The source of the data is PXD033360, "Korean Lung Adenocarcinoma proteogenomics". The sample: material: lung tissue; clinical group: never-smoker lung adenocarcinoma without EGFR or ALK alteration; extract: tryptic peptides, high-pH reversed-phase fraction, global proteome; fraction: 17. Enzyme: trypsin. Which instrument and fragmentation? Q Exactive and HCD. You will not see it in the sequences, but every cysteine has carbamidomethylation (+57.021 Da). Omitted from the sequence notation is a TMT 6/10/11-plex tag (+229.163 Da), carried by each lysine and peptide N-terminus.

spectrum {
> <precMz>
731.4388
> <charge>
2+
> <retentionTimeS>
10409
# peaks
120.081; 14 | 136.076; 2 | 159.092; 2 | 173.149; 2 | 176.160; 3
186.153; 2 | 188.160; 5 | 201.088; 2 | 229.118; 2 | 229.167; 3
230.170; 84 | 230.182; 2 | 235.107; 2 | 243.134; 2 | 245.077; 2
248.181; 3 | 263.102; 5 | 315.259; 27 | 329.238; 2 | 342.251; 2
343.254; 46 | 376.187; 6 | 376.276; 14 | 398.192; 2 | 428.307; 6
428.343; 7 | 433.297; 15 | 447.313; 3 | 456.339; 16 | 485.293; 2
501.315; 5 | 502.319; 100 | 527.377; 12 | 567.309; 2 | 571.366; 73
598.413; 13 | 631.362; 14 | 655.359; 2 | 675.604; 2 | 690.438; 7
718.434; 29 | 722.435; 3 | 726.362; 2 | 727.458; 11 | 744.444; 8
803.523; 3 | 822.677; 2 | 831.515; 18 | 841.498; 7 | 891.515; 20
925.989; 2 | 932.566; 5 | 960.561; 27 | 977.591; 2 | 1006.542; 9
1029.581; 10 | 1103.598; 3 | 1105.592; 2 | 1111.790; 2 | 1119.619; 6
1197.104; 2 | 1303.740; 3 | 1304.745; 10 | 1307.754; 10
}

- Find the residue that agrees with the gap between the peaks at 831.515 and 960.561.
  A residue mass of 129.043, that of glutamate (E), matches the observed gap of 129.046.

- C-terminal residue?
  K (lysine).

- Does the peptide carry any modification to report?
  Yes, the peptide is modified: dehydration on S7.

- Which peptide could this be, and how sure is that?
  LIDFLES(-18.01)GK - 90%

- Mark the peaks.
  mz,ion
502.32,y(3)
230.17,intact tag
571.37,b(3)
343.25,b(1)
718.43,b(4)
315.26,a(1)
960.56,b(6)
891.52,y(6)
831.52,b(5)
456.34,b(2)
433.30,y(2)
631.36,y(4)
376.28,y(1)
120.08,immonium F
1029.58,b(7)
1006.54,y(7)
744.44,y(5)
690.44,a(4)
428.34,a(2)
376.19,int. IDF
1119.62,y(8)
932.57,a(6)
263.10,int. DF
803.52,a(5)
722.44,parent-H2O++
229.12,int. ID
243.13,int. LE
235.11,int. DF-CO
485.29,y(3)-NH3

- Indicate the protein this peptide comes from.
  Probable ATP-dependent RNA helicase DDX17 (DDX17, Q92841), residues 305 to 313.